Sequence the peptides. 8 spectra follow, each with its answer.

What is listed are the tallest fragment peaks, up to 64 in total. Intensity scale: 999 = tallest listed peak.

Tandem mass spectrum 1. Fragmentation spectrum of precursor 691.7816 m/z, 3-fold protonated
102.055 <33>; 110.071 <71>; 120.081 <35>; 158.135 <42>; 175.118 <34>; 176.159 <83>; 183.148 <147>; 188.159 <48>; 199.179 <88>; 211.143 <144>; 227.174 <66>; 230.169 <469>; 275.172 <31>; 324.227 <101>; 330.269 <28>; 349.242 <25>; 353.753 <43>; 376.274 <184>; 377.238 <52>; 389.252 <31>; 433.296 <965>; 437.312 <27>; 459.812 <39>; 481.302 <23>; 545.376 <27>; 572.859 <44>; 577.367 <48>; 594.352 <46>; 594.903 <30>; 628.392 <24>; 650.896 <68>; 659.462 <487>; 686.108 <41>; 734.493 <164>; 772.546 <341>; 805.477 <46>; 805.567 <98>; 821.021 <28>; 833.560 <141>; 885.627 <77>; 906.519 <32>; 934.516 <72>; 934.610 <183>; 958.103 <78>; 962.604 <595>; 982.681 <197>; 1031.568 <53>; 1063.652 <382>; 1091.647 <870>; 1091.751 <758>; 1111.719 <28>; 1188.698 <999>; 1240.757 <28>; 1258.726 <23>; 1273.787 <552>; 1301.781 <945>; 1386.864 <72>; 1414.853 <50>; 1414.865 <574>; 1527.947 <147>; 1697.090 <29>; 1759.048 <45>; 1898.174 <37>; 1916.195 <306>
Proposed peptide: [+229.1629]-FK[+229.1629]VEEPILLLGK[+229.1629]
Assignment confidence: 99%
Other contenders: -
Assignments: 376.274: y1+ | 433.296: y2+ | 659.462: y4+ | 772.546: y5+ | 885.627: y6+ | 982.681: y7+ | 1111.719: y8+ | 1240.757: y9+ | 1697.090: y11+ | 377.238: b1+ | 734.493: b2+ | 833.560: b3+ | 962.604: b4+ | 1091.647: b5+ | 1188.698: b6+ | 1301.781: b7+ | 1414.865: b8+ | 1527.947: b9+ | 821.021: b10++ | 349.242: a1+ | 805.567: a3+ | 934.610: a4+ | 1063.652: a5+ | 1273.787: a7+ | 1386.864: a8+ | 686.108: precursor-NH3+++ | 183.148: int(PI-CO) | 199.179: int(IL-CO) | 211.143: int(PI) | 227.174: int(IL) | 324.227: int(PIL) | 437.312: int(PILL) | 102.055: immonium E | 120.081: immonium F | 230.169: tag ion

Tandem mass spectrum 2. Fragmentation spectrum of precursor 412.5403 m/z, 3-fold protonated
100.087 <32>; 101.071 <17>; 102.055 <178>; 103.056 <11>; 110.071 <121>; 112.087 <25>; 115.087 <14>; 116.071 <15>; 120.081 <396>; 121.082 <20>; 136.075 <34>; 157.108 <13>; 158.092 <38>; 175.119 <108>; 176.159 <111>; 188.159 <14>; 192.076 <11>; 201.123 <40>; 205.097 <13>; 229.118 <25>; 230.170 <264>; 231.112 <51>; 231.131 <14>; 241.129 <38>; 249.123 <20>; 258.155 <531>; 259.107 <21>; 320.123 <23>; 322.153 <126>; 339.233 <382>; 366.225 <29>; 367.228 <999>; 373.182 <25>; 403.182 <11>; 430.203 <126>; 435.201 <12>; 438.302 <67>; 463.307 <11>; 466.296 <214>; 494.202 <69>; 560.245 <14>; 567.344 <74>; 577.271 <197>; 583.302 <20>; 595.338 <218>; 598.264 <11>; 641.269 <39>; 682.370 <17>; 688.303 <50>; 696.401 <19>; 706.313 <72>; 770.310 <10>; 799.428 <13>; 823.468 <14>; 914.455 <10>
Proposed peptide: [+229.1629]-HVEFGDM[+15.9949]R
Assignment confidence: 99%
Other contenders: -
Assignments: 175.119: y1+ | 322.153: y2+ | 494.202: y4+ | 641.269: y5+ | 770.310: y6+ | 367.228: b1+ | 466.296: b2+ | 595.338: b3+ | 799.428: b5+ | 914.455: b6+ | 157.108: y1-H2O+ | 158.092: y1-NH3+ | 258.155: y2-CH4SO+ | 373.182: y3-CH4SO+ | 430.203: y4-CH4SO+ | 577.271: y5-CH4SO+ | 706.313: y6-CH4SO+ | 339.233: a1+ | 438.302: a2+ | 567.344: a3+ | 201.123: int(VE-CO) | 205.097: int(FG) | 229.118: int(VE) | 320.123: int(FGD) | 102.055: immonium E | 110.071: immonium H | 112.087: immonium R-NH3 | 120.081: immonium F | 230.170: tag ion

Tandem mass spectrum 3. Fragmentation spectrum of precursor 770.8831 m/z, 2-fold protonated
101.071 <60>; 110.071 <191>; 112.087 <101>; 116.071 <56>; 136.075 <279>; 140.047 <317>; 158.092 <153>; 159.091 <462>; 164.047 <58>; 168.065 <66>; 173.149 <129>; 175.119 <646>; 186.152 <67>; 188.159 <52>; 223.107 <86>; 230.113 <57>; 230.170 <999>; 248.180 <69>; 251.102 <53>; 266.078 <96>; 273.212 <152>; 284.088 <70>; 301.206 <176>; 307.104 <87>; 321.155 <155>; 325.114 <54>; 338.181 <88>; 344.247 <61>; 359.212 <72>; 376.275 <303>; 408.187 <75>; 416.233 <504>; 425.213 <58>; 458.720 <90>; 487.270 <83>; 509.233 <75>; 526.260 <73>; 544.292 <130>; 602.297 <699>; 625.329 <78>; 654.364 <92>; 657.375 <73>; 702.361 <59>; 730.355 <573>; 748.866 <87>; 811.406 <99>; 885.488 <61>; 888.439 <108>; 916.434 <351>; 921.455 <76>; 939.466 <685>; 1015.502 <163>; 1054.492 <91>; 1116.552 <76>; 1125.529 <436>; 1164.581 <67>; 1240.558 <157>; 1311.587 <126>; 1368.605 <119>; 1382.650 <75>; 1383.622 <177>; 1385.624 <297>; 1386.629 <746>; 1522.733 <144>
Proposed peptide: [+229.1629]-ADADQWVTSYR
Assignment confidence: 99%
Other contenders: -
Assignments: 175.119: y1+ | 338.181: y2+ | 425.213: y3+ | 526.260: y4+ | 625.329: y5+ | 811.406: y6+ | 939.466: y7+ | 1054.492: y8+ | 1125.529: y9+ | 1240.558: y10+ | 301.206: b1+ | 416.233: b2+ | 487.270: b3+ | 602.297: b4+ | 730.355: b5+ | 916.434: b6+ | 1015.502: b7+ | 1116.552: b8+ | 158.092: y1-NH3+ | 321.155: y2-NH3+ | 408.187: y3-NH3+ | 509.233: y4-NH3+ | 921.455: y7-H2O+ | 273.212: a1+ | 702.361: a5+ | 888.439: a6+ | 223.107: int(SY-CO) | 251.102: int(SY) | 101.071: immonium Q | 112.087: immonium R-NH3 | 136.075: immonium Y | 159.091: immonium W | 230.170: tag ion

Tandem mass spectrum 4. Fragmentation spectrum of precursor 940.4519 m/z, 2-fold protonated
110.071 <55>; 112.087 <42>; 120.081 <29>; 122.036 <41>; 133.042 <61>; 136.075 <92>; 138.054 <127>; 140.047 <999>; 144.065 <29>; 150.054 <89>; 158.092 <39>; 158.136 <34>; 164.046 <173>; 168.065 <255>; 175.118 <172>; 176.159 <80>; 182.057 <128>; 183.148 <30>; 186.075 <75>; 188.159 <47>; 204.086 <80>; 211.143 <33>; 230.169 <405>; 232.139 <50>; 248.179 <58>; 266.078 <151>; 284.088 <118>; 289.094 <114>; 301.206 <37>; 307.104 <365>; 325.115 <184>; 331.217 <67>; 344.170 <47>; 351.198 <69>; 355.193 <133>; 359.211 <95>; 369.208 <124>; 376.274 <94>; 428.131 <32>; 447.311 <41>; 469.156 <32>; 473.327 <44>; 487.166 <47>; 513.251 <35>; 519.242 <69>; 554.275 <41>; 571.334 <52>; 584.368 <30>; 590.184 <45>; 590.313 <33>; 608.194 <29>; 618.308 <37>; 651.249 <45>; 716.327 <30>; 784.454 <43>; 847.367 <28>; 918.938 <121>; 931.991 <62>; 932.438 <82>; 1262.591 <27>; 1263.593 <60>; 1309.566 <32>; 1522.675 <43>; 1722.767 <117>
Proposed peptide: [+229.1629]-EC[+57.0215]VNC[+57.0215]GATSTPLWR
Assignment confidence: 90%
Other contenders: -
Assignments: 175.118: y1+ | 571.334: y4+ | 1262.591: y11+ | 359.211: b1+ | 519.242: b2+ | 618.308: b3+ | 1309.566: b10+ | 158.092: y1-NH3+ | 344.170: y2-NH3+ | 331.217: a1+ | 590.313: a3+ | 112.087: immonium R-NH3 | 133.042: immonium C(cam) | 230.169: tag ion

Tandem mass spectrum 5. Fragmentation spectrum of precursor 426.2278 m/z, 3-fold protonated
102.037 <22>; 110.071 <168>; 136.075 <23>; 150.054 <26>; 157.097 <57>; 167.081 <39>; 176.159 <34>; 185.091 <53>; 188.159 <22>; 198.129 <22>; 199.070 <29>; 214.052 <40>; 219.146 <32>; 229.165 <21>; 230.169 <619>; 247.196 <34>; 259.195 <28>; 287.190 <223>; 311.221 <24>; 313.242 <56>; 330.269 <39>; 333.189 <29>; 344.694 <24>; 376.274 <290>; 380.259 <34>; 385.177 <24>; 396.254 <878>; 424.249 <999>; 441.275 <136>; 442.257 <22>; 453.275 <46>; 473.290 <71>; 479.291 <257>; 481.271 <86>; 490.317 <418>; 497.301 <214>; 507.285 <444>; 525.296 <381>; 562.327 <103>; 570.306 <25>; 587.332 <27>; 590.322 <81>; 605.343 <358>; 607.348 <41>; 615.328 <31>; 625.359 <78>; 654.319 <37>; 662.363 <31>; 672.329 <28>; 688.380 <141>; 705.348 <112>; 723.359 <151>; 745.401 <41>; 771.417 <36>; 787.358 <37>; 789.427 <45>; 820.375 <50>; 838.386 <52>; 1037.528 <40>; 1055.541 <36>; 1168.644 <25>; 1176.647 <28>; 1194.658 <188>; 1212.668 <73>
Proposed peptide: [+229.1629]-GHTM[+15.9949]DNK[+229.1629]
Assignment confidence: 99%
Other contenders: -
Assignments: 376.274: y1+ | 490.317: y2+ | 605.343: y3+ | 287.190: b1+ | 424.249: b2+ | 525.296: b3+ | 672.329: b4+ | 787.358: b5+ | 473.290: y2-NH3+ | 587.332: y3-H2O+ | 688.380: y4-CH4SO+ | 789.427: y5-CH4SO+ | 507.285: b3-H2O+ | 654.319: b4-H2O+ | 723.359: b5-CH4SO+ | 385.177: b5-H2O++ | 259.195: a1+ | 396.254: a2+ | 497.301: a3+ | 110.071: immonium H | 230.169: tag ion

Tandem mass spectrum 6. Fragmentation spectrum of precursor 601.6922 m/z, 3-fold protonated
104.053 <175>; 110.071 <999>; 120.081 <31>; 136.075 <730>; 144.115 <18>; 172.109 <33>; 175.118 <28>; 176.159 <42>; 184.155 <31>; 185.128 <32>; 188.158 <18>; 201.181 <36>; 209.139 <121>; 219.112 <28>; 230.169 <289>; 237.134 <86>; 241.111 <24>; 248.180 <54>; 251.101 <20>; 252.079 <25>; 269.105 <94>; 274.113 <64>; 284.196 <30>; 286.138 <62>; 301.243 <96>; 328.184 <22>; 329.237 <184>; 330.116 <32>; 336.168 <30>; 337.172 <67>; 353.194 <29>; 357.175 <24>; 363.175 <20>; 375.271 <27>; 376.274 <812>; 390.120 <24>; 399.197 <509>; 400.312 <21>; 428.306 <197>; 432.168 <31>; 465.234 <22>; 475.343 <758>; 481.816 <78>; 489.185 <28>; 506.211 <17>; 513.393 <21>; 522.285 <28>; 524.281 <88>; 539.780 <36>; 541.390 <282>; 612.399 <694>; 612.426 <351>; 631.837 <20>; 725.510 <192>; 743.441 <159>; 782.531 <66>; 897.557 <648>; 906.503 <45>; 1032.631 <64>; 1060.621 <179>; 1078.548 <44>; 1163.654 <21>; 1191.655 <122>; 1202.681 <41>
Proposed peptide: [+229.1629]-VVLALGDYMHVK[+229.1629]
Assignment confidence: 99%
Other contenders: -
Assignments: 376.274: y1+ | 475.343: y2+ | 612.399: y3+ | 743.441: y4+ | 906.503: y5+ | 1078.548: y7+ | 539.780: y7++ | 631.837: y9++ | 329.237: b1+ | 428.306: b2+ | 541.390: b3+ | 612.426: b4+ | 725.510: b5+ | 782.531: b6+ | 897.557: b7+ | 1060.621: b8+ | 1191.655: b9+ | 301.243: a1+ | 400.312: a2+ | 513.393: a3+ | 1032.631: a8+ | 185.128: int(LA) | 209.139: int(HV-CO) | 237.134: int(HV) | 241.111: int(MH-CO) | 269.105: int(MH) | 284.196: int(VLA) | 286.138: int(LGD) | 357.175: int(ALGD) | 432.168: int(YMH) | 104.053: immonium M | 110.071: immonium H | 136.075: immonium Y | 230.169: tag ion

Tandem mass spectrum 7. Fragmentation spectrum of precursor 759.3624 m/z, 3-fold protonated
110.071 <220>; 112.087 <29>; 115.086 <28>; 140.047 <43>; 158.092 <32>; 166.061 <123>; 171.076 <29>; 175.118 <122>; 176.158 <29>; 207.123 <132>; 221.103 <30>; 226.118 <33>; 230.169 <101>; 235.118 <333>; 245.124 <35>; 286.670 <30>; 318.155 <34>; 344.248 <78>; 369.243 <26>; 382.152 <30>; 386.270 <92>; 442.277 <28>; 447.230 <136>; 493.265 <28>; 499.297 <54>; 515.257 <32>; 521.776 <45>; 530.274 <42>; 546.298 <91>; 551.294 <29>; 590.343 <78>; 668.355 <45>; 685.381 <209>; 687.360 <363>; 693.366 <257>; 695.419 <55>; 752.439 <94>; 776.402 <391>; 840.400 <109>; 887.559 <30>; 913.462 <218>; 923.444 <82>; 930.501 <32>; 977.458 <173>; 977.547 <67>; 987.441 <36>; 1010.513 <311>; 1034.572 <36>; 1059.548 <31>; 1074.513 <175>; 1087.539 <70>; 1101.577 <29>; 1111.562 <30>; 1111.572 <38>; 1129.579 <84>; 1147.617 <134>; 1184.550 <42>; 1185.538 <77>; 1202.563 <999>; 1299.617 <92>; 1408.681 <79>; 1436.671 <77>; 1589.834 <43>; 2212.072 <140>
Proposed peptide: [+229.1629]-RPSDIC[+57.0215]EDPHM[+15.9949]FVGGASR
Assignment confidence: 99%
Other contenders: -
Assignments: 175.118: y1+ | 447.230: y5+ | 546.298: y6+ | 693.366: y7+ | 840.400: y8+ | 977.458: y9+ | 1074.513: y10+ | 386.270: b1+ | 685.381: b4+ | 1087.539: b7+ | 1202.563: b8+ | 1299.617: b9+ | 1436.671: b10+ | 158.092: y1-NH3+ | 245.124: y2-NH3+ | 776.402: y8-CH4SO+ | 913.462: y9-CH4SO+ | 1010.513: y10-CH4SO+ | 668.355: b4-NH3+ | 1184.550: b8-H2O+ | 1185.538: b8-NH3+ | 1059.548: a7+ | 1408.681: a10+ | 207.123: int(PH-CO) | 235.118: int(PH) | 382.152: int(PHM[+15.9949]) | 110.071: immonium H | 112.087: immonium R-NH3 | 230.169: tag ion

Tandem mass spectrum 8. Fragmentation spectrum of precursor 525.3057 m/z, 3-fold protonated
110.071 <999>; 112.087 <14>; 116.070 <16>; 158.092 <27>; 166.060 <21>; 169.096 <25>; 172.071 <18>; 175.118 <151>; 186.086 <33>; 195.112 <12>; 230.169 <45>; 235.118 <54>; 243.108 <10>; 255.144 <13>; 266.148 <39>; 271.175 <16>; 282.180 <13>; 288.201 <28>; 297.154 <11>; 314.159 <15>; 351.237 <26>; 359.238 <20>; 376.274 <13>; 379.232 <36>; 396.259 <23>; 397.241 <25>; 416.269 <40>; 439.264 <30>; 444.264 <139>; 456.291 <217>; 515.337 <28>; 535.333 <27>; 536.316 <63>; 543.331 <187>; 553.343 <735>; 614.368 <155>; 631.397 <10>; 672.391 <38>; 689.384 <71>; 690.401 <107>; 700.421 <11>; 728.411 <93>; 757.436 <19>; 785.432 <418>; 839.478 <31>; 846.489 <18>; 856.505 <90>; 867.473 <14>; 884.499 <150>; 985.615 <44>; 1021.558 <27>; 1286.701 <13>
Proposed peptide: [+229.1629]-DVVANGVHPPAIR
Assignment confidence: 99%
Other contenders: -
Assignments: 175.118: y1+ | 288.201: y2+ | 359.238: y3+ | 456.291: y4+ | 553.343: y5+ | 690.401: y6+ | 846.489: y8+ | 444.264: b2+ | 543.331: b3+ | 614.368: b4+ | 728.411: b5+ | 785.432: b6+ | 884.499: b7+ | 1021.558: b8+ | 1286.701: b11+ | 158.092: y1-NH3+ | 271.175: y2-NH3+ | 439.264: y4-NH3+ | 536.316: y5-NH3+ | 867.473: b7-NH3+ | 416.269: a2+ | 515.337: a3+ | 700.421: a5+ | 757.436: a6+ | 856.505: a7+ | 169.096: int(PA) | 172.071: int(NG) | 186.086: int(AN) | 195.112: int(PP) | 235.118: int(HP) | 243.108: int(ANG) | 266.148: int(PPA) | 282.180: int(PAI) | 379.232: int(PPAI) | 110.071: immonium H | 112.087: immonium R-NH3 | 230.169: tag ion

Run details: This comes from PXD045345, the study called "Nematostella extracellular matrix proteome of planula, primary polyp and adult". Derived from Nematostella vectensis. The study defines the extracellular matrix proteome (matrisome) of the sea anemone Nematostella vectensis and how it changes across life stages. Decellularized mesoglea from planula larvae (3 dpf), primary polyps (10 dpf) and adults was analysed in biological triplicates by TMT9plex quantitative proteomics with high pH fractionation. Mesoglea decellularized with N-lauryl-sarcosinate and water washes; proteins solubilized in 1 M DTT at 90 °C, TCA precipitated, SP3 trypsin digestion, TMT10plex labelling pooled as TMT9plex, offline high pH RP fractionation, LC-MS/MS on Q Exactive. For digestion, trypsin was used. Data acquired on Q Exactive.